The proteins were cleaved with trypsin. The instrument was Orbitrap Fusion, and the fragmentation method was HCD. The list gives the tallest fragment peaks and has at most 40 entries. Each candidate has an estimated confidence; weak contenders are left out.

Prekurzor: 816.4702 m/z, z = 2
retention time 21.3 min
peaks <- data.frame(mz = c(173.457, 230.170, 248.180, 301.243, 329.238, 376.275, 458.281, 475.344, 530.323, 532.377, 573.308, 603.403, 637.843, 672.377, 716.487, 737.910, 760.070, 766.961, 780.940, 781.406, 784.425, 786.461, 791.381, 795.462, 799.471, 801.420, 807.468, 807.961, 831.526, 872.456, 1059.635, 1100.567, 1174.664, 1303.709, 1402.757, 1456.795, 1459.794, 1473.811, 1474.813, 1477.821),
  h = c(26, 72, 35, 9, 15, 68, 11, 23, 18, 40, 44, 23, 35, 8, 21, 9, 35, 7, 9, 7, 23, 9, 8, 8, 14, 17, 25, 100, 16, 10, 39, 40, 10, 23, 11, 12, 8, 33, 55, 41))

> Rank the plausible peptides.
(tmt)-VEDVEALDRK(tmt), 99%

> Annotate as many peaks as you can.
[(807.961, "precursor-NH3^2"), (230.170, "whole tag"), (376.275, "y_1"), (573.308, "b_3"), (1100.567, "b_8"), (532.377, "y_2"), (1059.635, "y_7"), (807.468, "precursor-H2O^2"), (1303.709, "y_9"), (530.323, "y_7^2"), (801.420, "b_5"), (831.526, "y_5"), (329.238, "b_1"), (458.281, "b_2"), (872.456, "b_6"), (1174.664, "y_8"), (301.243, "a_1"), (672.377, "b_4")]